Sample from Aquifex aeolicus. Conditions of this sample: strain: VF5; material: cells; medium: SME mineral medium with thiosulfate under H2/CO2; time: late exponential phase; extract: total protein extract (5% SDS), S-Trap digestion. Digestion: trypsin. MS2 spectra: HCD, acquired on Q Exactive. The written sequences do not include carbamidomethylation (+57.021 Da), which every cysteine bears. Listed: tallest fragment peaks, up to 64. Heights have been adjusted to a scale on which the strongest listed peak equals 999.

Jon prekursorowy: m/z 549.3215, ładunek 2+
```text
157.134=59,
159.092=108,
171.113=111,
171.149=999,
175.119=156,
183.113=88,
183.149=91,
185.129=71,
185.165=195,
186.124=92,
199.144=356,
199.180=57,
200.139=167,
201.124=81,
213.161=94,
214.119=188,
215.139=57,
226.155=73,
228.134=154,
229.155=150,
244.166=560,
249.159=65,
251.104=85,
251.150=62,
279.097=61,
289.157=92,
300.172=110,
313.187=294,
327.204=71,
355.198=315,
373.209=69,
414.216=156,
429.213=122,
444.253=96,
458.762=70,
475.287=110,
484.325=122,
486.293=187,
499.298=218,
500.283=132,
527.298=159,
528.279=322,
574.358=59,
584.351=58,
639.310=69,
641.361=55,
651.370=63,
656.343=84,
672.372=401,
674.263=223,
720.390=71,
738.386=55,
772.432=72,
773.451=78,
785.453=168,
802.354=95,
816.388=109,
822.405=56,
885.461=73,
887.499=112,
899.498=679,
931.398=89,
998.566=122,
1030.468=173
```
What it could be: {"VVNIWLEPK": "99%"}
Modifications: none
Formula: C53H84N12O13
Monoisotopic mass: 1096.6281 Da
Error: +0.3 ppm
Share of listed intensity explained: 57%
Fragment ions: 244.17 -> y2 | 373.21 -> y3 | 486.29 -> y4 | 672.37 -> y5 | 785.45 -> y6 | 899.50 -> y7 | 998.57 -> y8 | 199.14 -> b2 | 313.19 -> b3 | 226.16 -> y2-18 | 355.20 -> y3-18 | 171.15 -> a2 | 186.12 -> internal VN-28 | 200.14 -> internal NI-28 | 214.12 -> internal VN | 228.13 -> internal NI | 300.17 -> internal IW | 327.20 -> internal VNI | 414.22 -> internal NIW | 429.21 -> internal WLE | 527.30 -> internal NIWL | 159.09 -> imm W